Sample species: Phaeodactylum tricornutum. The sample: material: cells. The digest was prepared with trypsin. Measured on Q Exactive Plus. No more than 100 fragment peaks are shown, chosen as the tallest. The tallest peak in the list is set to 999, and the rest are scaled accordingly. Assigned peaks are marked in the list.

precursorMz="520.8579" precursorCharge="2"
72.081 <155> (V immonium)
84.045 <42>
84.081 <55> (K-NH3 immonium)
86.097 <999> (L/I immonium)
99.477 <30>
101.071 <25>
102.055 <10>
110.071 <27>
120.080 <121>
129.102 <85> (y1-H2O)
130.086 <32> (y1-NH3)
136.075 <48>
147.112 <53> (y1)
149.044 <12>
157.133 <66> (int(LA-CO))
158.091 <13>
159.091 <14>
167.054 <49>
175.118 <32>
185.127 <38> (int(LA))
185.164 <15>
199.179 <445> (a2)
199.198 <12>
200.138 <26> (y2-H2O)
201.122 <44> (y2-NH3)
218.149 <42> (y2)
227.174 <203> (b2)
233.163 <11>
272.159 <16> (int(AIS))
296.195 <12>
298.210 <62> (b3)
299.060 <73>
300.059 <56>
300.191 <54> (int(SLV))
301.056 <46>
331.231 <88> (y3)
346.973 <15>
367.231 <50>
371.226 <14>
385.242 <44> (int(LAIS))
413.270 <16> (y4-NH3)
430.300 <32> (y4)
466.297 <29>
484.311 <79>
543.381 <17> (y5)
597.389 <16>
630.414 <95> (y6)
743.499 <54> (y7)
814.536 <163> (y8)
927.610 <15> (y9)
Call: LLAISLVLAK
Posterior probability: 99%
Other contenders: none
Modified residues: none
Mass error: +0.7 ppm
Share of listed intensity explained: 77%
Bonds covered: 9 of 9
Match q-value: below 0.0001
Protein: Pheophorbide a oxygenase domain-containing protein (PTTT1_LOCUS29420, A0A8J9X642)
Location: 225-234
Precursor neutral mass: 1039.701 Da
Stretches of unproven order: none